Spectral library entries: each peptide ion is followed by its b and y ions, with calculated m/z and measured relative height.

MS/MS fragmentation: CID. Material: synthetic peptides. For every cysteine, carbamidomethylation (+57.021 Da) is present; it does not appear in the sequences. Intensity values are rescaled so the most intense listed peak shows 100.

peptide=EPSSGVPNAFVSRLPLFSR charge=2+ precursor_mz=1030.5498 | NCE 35
314.1347 1 b3
401.1667 1 b4
409.2194 1 y3
458.1881 1 b5
522.3035 1 y4
557.2566 1 b6
611.3588 1 y10^2+
619.3562 4 y5
646.8773 1 y11^2+
654.3093 1 b7
703.8988 1 y12^2+
721.3754 1 b14^2+
732.4403 3 y6
752.4252 3 y13^2+
768.3522 1 b8
769.9017 1 b15^2+
801.9594 2 y14^2+
826.4437 1 b16^2+
830.4701 3 y15^2+
839.3893 1 b9
873.9861 3 y16^2+
888.5414 1 y7
899.9780 4 b17^2+
917.5021 12 y17^2+
966.0285 100 y18^2+
975.5734 1 y8
986.4578 2 b10
1074.6418 1 y9
1085.5262 1 b11
1172.5582 1 b12
1221.7102 1 y10
1292.7473 1 y11
1328.6593 1 b13
1406.7903 1 y12
1441.7434 2 b14
1503.8430 1 y13
1538.7961 1 b15
1602.9115 1 y14
1798.9486 1 b17
1885.9807 1 b18
1931.0498 1 y18

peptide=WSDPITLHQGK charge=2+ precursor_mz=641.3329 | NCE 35
204.1343 2 y2
274.1186 6 b2
332.1928 7 y3
342.1954 2 y6^2+
389.1456 22 b3
398.7374 2 y7^2+
447.2638 38 y8^2+
469.2518 23 y4
486.1983 6 b4
504.7773 42 y9^2+
548.2933 11 y10^2+
568.2802 5 b10^2+
582.3358 14 y5
599.2824 14 b5
683.3835 29 y6
700.3301 4 b6
796.4676 12 y7
813.4141 11 b7
893.5203 100 y8
950.4730 9 b8
1008.5472 19 y9
1078.5316 6 b9
1095.5793 5 y10
1135.5531 13 b10

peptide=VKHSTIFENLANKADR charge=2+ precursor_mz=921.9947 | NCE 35
290.1459 1 y2
361.1830 4 y3
365.2296 1 b3
451.2462 1 y8^2+
452.2616 2 b4
489.2780 3 y4
528.7773 1 b9^2+
553.3093 2 b5
585.3193 1 b10^2+
589.3016 1 y10^2+
603.3209 8 y5
645.8437 1 y11^2+
666.3933 10 b6
674.3580 11 y6
696.3675 2 y12^2+
739.8835 7 y13^2+
777.4254 1 b14^2+
787.4421 7 y7
808.4130 100 y14^2+
813.4617 6 b7
834.9388 1 b15^2+
872.4604 10 y15^2+
901.4850 21 y8
942.5043 8 b8
1030.5276 17 y9
1056.5472 3 b9
1169.6313 7 b10
1177.5961 53 y10
1240.6685 6 b11
1290.6801 18 y11
1354.7114 4 b12
1391.7278 16 y12
1478.7598 23 y13
1482.8064 4 b13
1553.8435 1 b14
1615.8187 5 y14
1668.8704 15 b15

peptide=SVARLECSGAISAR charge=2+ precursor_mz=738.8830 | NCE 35
246.1561 4 y2
258.1448 4 b3
331.1850 1 y7^2+
333.1881 11 y3
411.2003 4 y8^2+
414.2459 30 b4
446.2722 8 y4
452.2213 3 b8^2+
480.7320 3 b9^2+
516.2505 4 b10^2+
517.3093 7 y5
527.3300 9 b5
532.2637 2 y10^2+
572.7926 2 b11^2+
574.3307 25 y6
610.3142 10 y11^2+
616.3086 12 b12^2+
645.8328 5 y12^2+
651.8271 2 b13^2+
656.3726 56 b6
661.3628 30 y7
695.3670 8 y13^2+
816.4033 7 b7
821.3934 100 y8
903.4353 9 b8
950.4360 54 y9
960.4567 12 b9
1031.4939 39 b10
1063.5200 65 y10
1144.5779 38 b11
1219.6212 1 y11
1231.6100 14 b12
1290.6583 1 y12
1302.6471 33 b13

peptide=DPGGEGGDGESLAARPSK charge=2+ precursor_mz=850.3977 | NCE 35
270.1085 1 b3
327.1299 1 b4
331.1976 9 y3
456.1725 6 b5
479.7694 1 y9^2+
487.2987 9 y4
508.2802 2 y10^2+
513.1940 3 b6
558.3358 10 y5
570.2155 23 b7
594.3044 1 y12^2+
622.8151 6 y13^2+
629.3729 15 y6
685.2424 30 b8
685.3026 30 b15^2+
687.3364 5 y14^2+
715.8472 21 y15^2+
733.8290 1 b16^2+
742.2639 6 b9
742.4570 6 y7
744.3578 100 y16^2+
777.3450 6 b17^2+
829.4890 20 y8
871.3065 8 b10
958.3384 5 b11
958.5316 5 y9
1015.5531 61 y10
1071.4225 5 b12
1130.5801 4 y11
1142.4596 6 b13
1187.6014 5 y12
1213.4967 6 b14
1244.6229 15 y13
1369.5979 10 b15
1373.6655 1 y14
1430.6870 2 y15
1466.6506 1 b16
1487.7085 2 y16
1553.6826 1 b17

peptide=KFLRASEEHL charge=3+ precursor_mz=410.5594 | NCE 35
132.1019 4 y1
195.1310 1 b3^2+
269.1608 2 y2
273.1815 1 b4^2+
276.1707 1 b2
307.6426 1 y5^2+
308.7001 1 b5^2+
343.1612 1 y6^2+
352.2161 16 b6^2+
398.2034 5 y3
421.2118 1 y7^2+
477.7538 20 y8^2+
481.2587 5 b8^2+
527.2460 13 y4
545.3558 1 b4
549.7881 49 b9^2+
551.2880 100 y9^2+
614.2780 1 y5
616.3929 1 b5
685.3151 1 y6
703.4250 1 b6
832.4676 1 b7
841.4163 1 y7
961.5101 1 b8